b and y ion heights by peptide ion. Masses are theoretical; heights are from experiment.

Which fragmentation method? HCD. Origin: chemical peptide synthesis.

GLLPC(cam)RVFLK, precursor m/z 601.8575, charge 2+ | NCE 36
919.518 (1.000)[y7] 460.263 (0.390)[y7 2+] 171.113 (0.200)[b2] 147.113 (0.160)[y1] 1032.602 (0.090)[y8] 822.465 (0.080)[y6] 943.518 (0.080)[b8] 260.197 (0.070)[y2]
516.805 (0.070)[y8 2+] 284.197 (0.040)[b3] 407.265 (0.030)[y3] 697.381 (0.030)[b6] 796.450 (0.030)[b7] 1056.602 (0.030)[b9] 506.334 (0.020)[y4] 662.435 (0.020)[y5]

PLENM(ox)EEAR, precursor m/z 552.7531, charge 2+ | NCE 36
894.362 (1.000)[y7] 211.144 (0.905)[b2] 246.156 (0.690)[y2] 1007.446 (0.548)[y8] 765.320 (0.524)[y6] 175.119 (0.310)[y1] 504.241 (0.310)[y4] 340.187 (0.262)[b3]
375.199 (0.262)[y3] 651.277 (0.167)[y5] 454.230 (0.095)[b4] 859.350 (0.048)[b7] 383.163 (0.024)[y6 2+]

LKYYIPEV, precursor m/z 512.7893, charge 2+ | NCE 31
344.182 (1.000)[y3] 681.397 (0.470)[b5] 568.313 (0.390)[b4] 118.086 (0.350)[y1] 242.186 (0.150)[b2] 907.492 (0.130)[b7] 405.250 (0.100)[b3] 247.129 (0.080)[y2]
457.266 (0.070)[y4] 778.450 (0.040)[b6] 911.487 (0.040)[y7]

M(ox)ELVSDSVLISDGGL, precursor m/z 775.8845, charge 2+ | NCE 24
448.204 (1.000)[y5] 990.481 (0.520)[b9] 561.288 (0.510)[y6] 1103.565 (0.310)[b10] 674.372 (0.290)[y7] 877.397 (0.250)[b8] 246.145 (0.230)[y3] 132.102 (0.200)[y1]
361.172 (0.160)[y4] 489.238 (0.160)[b4] 390.169 (0.140)[b3] 189.123 (0.130)[y2] 1062.531 (0.080)[y11] 277.085 (0.070)[b2] 691.297 (0.070)[b6] 778.329 (0.070)[b7]
1419.667 (0.060)[b14]